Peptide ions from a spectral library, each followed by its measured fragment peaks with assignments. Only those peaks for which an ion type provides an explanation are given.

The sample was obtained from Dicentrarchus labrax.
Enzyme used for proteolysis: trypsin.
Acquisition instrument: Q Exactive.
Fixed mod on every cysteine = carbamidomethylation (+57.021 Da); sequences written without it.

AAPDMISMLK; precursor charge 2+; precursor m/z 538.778
84.081	23	K-NH3 immonium
86.097	100	L/I immonium
88.040	3	D immonium
104.053	16	M immonium
115.087	40	a2
129.102	20	y1-H2O
130.086	15	y1-NH3
143.081	21	b2
147.113	32	y1
260.196	11	y2
314.153	4	internal MIS-H2O
332.163	6	internal MIS
344.127	22	internal PDM
360.158	4	internal DMI
391.237	7	y3
447.189	4	internal DMIS
457.210	4	internal PDMI
458.735	4	y8-H2O++
467.740	53	y8++
478.268	22	y4
544.243	6	internal PDMIS
591.355	14	y5
722.393	30	y6
837.420	34	y7
934.473	13	y8
Probability: 99%

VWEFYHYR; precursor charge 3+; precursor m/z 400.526
84.045	9	E-H2O immonium
102.055	9	E immonium
110.072	61	H immonium
112.087	8	R-NH3 immonium
120.081	84	F immonium
136.076	69	Y immonium
158.092	16	y1-NH3
159.092	100	W immonium
175.119	80	y1
238.124	21	y3++
258.160	23	a2
319.656	8	y4++
321.156	8	y2-NH3
338.182	63	y2
393.190	18	y5++
448.197	5	internal FYH
448.705	27	y6-H2O++
457.709	6	y6++
463.198	6	internal WEF
475.241	59	y3
542.238	26	y7-NH3++
542.739	35	y7-NH3++ isotope
638.304	55	y4
785.372	55	y5
914.414	30	y6
Probability: 98%